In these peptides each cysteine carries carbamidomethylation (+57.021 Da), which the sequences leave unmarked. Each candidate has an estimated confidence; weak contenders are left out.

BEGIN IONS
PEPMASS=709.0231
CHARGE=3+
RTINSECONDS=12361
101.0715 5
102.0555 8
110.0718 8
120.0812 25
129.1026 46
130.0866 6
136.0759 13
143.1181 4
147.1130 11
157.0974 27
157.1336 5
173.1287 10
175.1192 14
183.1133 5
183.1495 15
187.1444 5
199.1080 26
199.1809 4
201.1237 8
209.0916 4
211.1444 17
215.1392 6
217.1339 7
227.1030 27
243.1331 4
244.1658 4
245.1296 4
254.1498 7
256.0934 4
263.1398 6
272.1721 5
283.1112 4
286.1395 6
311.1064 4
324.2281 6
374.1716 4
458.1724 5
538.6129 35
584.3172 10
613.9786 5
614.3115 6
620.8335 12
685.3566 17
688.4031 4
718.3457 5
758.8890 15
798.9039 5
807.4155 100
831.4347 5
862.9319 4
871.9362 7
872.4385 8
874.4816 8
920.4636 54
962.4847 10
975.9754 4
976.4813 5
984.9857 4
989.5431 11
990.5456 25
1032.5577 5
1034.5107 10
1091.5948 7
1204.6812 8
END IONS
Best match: [Carbamyl]-IEPEPFENCLLRPGSPAR, probability 99%
Modified residues: carbamylation on the N-terminus; Formula: C92H145N27O29S; Monoisotopic mass: 2124.0422 Da; Mass error: +2.5 ppm; Explained intensity: 60%; Organism: Homo sapiens; Order not fixed by the main ion series: N8-R12, P13-A17
Annotation:
* 807.4155 = y14^2
* 920.4636 = y16^2
* 129.1026 = a1
* 227.1030 = int. EP
* 157.0974 = b1
* 199.1080 = int. EP-CO
* 120.0812 = Imm-F
* 685.3566 = y12^2
* 758.8890 = y13^2
* 175.1192 = y1
* 620.8335 = y11^2
* 584.3172 = y6
* 872.4385 = y15^2 13C
* 102.0555 = Imm-E
* 217.1339 = int. PF-CO
* 871.9362 = y15^2
* 614.3115 = y16^3 13C
* 286.1395 = b2
* 613.9786 = y16^3
* 976.4813 = b17^2 13C
* 798.9039 = y14-NH3^2
* 245.1296 = int. PF
* 984.9857 = y17^2
* 209.0916 = int. EP-H2O
* 374.1716 = int. EPF
* 862.9319 = y15-H2O^2
* 975.9754 = b17^2

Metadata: Sampled organism(s): Homo sapiens. Recorded for this sample: material: cell line; strain: SNU119. Peptides were generated by digestion with trypsin. Method used for fragmentation: HCD.